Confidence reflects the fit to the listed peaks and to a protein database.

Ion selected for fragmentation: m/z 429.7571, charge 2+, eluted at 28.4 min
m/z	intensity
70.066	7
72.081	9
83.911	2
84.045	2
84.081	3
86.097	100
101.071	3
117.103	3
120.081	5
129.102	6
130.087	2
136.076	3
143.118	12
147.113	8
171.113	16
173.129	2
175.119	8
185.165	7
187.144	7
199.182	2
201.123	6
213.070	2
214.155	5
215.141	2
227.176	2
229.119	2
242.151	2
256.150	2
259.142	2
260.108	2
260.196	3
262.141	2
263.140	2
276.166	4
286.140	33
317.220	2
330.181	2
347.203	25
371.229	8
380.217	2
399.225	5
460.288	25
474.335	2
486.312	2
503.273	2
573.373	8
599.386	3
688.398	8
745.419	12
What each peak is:
  86.097 imm. L/I
  143.118 a2
  171.113 b2
  175.119 y1
  199.182 int LI-CO
  201.123 int DL-CO
  227.176 int LI
  229.119 int DL
  259.142 y2-NH3
  276.166 y2
  286.140 b3
  330.181 y3-NH3
  347.203 y3
  371.229 a4
  399.225 b4
  460.288 y4
  573.373 y5
  688.398 y6
  745.419 y7
What it could be:
1. LGDLIATR (0.99)
Mods: none
Calculated mass: 857.4971 Da
Intensity explained: 73%
Source protein: transketolase (PSYICH_LOCUS4261, A0A9P0CRY4)
Residues: 316-323
Residues whose order the peaks leave open: none

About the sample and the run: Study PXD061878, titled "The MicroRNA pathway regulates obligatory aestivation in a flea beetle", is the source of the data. The sample derives from Psylliodes chrysocephalus. The sample: material: whole body, adult females (pool of 4). The protease used was trypsin. Peptides were fragmented with HCD and the spectra were recorded on Q Exactive.